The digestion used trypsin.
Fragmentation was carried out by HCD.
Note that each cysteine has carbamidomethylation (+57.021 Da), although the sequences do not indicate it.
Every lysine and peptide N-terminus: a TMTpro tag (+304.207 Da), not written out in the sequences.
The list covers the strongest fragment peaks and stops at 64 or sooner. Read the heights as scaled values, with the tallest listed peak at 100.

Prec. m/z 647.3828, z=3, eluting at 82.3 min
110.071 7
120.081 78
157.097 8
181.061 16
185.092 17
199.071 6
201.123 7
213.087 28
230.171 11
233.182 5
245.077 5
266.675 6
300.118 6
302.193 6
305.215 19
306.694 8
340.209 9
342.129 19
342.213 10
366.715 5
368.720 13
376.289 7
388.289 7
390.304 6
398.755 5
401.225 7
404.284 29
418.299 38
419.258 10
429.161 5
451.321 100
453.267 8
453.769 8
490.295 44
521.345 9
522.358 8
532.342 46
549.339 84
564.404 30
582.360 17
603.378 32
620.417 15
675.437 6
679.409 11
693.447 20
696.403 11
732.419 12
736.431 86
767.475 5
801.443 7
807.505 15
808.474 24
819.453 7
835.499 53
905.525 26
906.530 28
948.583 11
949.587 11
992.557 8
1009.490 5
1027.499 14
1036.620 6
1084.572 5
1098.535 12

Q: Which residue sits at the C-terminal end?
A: K (lysine).

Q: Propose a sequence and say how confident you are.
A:
#1 VQFGVLSPDELK (prob. 0.99)

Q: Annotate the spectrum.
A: 451.321 [y1], 736.431 [b4], 120.081 [F immonium], 835.499 [b5], 532.342 [b2], 564.404 [y2], 404.284 [b1], 906.530 [y5 M+1], 213.087 [int PD], 905.525 [y5], 808.474 [y4], 693.447 [y3], 342.129 [int PDE], 305.215 [whole tag], 185.092 [int SP], 807.505 [a5], 949.587 [b6 M+1], 948.583 [b6], 679.409 [b3], 453.769 [y5^2+ M+1], 157.097 [int GV], 453.267 [y5^2+], 992.557 [y6], 376.289 [a1], 201.123 [int LS], 675.437 [y3-H2O], 300.118 [int SPD], 429.161 [int SPDE], 245.077 [int DE]

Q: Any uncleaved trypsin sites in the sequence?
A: Zero.

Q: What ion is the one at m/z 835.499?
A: The ion b5 gives the peak at m/z 835.499; it corresponds to the first 5 residues (VQFGV), charge 1+.

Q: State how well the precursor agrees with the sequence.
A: The calculated m/z equals 647.3831; accordingly, the error equals -0.5 ppm.